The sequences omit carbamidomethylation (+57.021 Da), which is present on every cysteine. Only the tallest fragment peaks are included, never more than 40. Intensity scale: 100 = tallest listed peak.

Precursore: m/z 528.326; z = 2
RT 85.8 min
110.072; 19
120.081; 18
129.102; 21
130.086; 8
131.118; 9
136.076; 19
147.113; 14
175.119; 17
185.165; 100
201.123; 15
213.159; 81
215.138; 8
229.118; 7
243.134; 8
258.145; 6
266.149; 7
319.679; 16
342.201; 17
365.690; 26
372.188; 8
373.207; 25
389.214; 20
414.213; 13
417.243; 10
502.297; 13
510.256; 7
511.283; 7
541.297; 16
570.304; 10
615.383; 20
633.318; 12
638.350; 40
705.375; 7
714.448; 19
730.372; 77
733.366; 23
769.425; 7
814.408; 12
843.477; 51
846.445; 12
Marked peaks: y1 (147.113); y3 (389.214); y4 (502.297); y5 (615.383); y6 (714.448); b2 (213.159); b3 (342.201); y1-H2O (129.102); y1-NH3 (130.086); y2-NH3 (258.145); y3-NH3 (372.188); a2 (185.165); internal EV-CO (201.123); internal LE-CO (215.138); internal EV (229.118); internal LE (243.134)
Suggested sequence: VLEVLLNQK (prob. 99%)
Modified residues: none
Theoretical neutral mass: 1054.6386 Da
Share of listed intensity explained: 44%
Cleavages seen: 6 of 8
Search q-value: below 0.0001
Protein match: Sushi domain-containing protein 2 (Susd2, Q9DBX3)
Species: Mus musculus
Observed mass: 1054.637 Da
Residues whose order the peaks leave open: V1-L2, N7-Q8
Likely also present: YLHVGYIVPPAPEK, 3+, precursor 528.29. Ions: y3 (373.207); b3 (414.213); y5 (541.297); b5 (570.304); y6 (638.350); b6 (733.366); b7 (846.445)

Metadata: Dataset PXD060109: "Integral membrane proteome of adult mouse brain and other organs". Material from Mus musculus was analysed. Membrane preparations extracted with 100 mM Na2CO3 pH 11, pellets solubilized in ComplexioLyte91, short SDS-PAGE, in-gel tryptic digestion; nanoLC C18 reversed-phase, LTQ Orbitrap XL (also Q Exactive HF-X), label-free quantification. Recorded for this sample: genotype: wild type; material: lung; extract: integral membrane fraction (carbonate-extracted); time: adult. Proteins were subjected to digestion with trypsin.